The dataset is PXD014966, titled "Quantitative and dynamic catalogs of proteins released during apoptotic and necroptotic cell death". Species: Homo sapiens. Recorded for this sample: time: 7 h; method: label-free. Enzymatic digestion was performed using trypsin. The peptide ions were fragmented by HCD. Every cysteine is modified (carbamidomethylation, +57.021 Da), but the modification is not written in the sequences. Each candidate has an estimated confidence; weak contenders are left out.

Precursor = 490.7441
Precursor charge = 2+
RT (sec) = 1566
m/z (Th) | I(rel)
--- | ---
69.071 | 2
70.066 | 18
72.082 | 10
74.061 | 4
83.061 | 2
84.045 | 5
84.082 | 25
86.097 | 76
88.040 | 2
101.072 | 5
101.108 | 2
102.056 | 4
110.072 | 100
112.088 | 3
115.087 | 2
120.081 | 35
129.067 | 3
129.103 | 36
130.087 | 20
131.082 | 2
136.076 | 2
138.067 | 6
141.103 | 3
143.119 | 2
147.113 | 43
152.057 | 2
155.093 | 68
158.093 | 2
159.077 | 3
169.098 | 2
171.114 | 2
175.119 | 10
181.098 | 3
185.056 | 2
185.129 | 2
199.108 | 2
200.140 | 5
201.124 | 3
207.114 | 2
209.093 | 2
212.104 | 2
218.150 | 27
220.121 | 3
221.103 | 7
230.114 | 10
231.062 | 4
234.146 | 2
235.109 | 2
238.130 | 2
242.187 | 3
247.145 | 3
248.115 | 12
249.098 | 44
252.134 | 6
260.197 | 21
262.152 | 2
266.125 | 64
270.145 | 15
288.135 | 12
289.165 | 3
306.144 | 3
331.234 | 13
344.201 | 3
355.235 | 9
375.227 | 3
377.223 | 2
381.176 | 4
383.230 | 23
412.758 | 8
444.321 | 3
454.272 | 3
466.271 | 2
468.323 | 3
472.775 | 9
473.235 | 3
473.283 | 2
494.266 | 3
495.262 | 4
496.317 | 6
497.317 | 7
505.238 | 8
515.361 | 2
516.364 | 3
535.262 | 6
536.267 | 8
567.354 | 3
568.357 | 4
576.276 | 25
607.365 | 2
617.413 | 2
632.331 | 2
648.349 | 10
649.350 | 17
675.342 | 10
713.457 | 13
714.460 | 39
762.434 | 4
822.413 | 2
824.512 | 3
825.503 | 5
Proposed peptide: ASFVASENR (0.90)
Molecular formula: C41H65N13O15
Theoretical neutral mass: 979.4723 Da
Cleavages seen: 6 of 8
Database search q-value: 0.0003
Source protein: Chromodomain-helicase-DNA-binding protein 8 (CHD8, Q9HCK8)
Residues: 1355-1363
Taxon: Homo sapiens
Precursor neutral mass: 979.474 Da
Order taken from the database: A1-S2, S6-E7
Fragment matches: V immonium 72.082, E-H2O immonium 84.045, E immonium 102.056, R-NH3 immonium 112.088, F immonium 120.081, a2 131.082, y1-NH3 158.093, b2 159.077, y1 175.119, b3-H2O 288.135, y2 289.165, b3 306.144, y4 505.238, y5 576.276, y6 675.342, y7 822.413
Likely co-fragmented peptide: HQPTAIIAK, 2+, precursor 489.79. Ions: y1 147.113, y2 218.150, b2 266.125, y3 331.234, y4 444.321, b5 535.262, b6 648.349, y7 713.457